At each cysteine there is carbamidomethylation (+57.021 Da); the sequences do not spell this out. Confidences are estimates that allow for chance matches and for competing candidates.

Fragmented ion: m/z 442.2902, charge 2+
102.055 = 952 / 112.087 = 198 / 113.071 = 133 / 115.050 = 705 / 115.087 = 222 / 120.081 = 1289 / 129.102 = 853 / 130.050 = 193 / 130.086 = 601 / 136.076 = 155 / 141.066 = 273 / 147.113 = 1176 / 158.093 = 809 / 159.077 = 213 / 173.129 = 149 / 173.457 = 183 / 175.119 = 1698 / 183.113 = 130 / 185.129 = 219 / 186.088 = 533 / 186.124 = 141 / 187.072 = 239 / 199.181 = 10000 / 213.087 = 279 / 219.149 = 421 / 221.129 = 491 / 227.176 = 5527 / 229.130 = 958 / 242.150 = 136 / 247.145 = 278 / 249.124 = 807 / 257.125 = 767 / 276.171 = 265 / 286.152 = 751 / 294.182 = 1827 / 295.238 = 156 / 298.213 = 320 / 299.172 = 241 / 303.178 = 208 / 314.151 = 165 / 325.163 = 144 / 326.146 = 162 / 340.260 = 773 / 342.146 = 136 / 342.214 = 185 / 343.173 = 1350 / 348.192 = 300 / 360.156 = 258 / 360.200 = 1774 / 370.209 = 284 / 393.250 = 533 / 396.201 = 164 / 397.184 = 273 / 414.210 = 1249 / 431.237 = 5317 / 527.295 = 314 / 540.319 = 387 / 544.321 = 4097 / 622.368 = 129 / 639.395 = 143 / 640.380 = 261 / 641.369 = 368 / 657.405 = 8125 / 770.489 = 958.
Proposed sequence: IILIAGGAR [99%]
Mods: none
Molecular formula: C40H74N12O10
Matched intensity: 76%
Protein match: Lysine 5,6-aminomutase beta subunit (FN1862, Q8RHX8)
Taxon: Fusobacterium nucleatum
Neutral mass: 882.566 Da
Residues the ladder does not order: G7-A8
Peak labels:
m/z 175.119: y1
m/z 303.178: y3
m/z 360.200: y4
m/z 431.237: y5
m/z 544.321: y6
m/z 657.405: y7
m/z 770.489: y8
m/z 227.176: b2
m/z 340.260: b3
m/z 158.093: y1-NH3
m/z 229.130: y2-NH3
m/z 286.152: y3-NH3
m/z 343.173: y4-NH3
m/z 414.210: y5-NH3
m/z 527.295: y6-NH3
m/z 640.380: y7-NH3
m/z 199.181: a2
m/z 115.050: int(GG)
m/z 185.129: int(IA)
m/z 186.088: int(AGG)
m/z 242.150: int(IAG)
m/z 257.125: int(AGGA)
m/z 298.213: int(LIA)
m/z 299.172: int(IAGG)
m/z 112.087: immonium R-NH3

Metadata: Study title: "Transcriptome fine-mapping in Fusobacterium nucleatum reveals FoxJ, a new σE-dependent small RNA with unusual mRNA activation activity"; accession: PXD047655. The sample was sourced from Fusobacterium nucleatum subsp. nucleatum ATCC 23726. Experimental condition: strain: ATCC 23726; material: cells; genome: NZ_CP028109.1. Digestion: trypsin. Spectra were acquired by HCD fragmentation; the instrument was Orbitrap Fusion.